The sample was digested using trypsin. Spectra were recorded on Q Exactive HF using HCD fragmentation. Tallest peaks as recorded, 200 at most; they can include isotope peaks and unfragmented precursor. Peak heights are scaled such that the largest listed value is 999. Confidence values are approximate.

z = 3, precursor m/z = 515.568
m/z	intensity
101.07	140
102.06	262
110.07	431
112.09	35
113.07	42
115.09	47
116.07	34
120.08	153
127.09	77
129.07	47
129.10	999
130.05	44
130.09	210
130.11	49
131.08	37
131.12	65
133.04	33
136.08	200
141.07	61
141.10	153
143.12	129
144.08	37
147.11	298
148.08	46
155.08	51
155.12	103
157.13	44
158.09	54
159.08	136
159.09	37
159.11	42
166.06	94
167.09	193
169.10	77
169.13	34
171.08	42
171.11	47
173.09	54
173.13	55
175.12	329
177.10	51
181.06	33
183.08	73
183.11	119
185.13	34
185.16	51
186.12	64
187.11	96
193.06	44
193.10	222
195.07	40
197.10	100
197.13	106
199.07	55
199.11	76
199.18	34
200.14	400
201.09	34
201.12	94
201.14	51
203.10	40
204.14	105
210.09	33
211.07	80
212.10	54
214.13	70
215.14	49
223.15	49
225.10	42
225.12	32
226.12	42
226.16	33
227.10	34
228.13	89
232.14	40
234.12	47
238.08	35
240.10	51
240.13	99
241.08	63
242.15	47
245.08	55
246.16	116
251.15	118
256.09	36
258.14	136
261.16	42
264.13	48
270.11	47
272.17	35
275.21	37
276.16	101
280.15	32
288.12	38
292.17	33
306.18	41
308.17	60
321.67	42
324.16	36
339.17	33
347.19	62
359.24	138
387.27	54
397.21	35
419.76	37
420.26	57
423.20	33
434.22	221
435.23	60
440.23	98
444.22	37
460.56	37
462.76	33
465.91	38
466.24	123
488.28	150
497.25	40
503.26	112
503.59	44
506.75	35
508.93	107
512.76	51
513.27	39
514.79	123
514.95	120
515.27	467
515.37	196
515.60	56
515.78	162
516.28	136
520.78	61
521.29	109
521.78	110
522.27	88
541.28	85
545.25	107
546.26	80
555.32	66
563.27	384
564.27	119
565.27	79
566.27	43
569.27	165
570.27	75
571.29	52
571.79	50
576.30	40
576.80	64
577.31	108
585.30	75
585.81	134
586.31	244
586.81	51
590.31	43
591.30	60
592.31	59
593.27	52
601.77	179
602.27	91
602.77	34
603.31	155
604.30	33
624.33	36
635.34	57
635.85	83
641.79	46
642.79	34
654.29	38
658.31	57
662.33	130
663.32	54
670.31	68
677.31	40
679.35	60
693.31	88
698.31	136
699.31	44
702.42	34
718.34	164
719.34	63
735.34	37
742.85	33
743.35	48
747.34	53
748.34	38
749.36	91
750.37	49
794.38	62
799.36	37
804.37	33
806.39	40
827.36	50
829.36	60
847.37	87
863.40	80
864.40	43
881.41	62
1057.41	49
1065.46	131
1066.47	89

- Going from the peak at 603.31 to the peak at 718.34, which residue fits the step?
  The observed gap, 115.03, agrees with the residue mass of aspartate (D), 115.03.

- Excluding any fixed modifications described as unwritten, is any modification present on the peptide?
  No modifications to list.

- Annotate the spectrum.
  175.12 [y1], 246.16 [y2], 359.24 [y3], 488.28 [y4], 603.31 [y5], 718.34 [y6], 847.37 [y7], 214.13 [b2], 440.23 [b4], 569.27 [b5], 698.31 [b6], 827.36 [b7], 1057.41 [b9], 158.09 [y1-NH3], 585.30 [y5-H2O], 829.36 [y7-H2O], 197.10 [b2-NH3], 423.20 [b4-NH3], 212.10 [b4-NH3 2+], 670.31 [a6], 799.36 [a7], 102.06 [Imm-E], 112.09 [Imm-R-NH3], 570.27 [b5 M+1], 699.31 [b6 M+1], 719.34 [y6 M+1]

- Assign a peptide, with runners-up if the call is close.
  - GRPEEEEDDELAR, probability 99%

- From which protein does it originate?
  Oxygen-dependent coproporphyrinogen-III oxidase, mitochondrial (CPOX, A0A9L0R251), residues 89 to 101.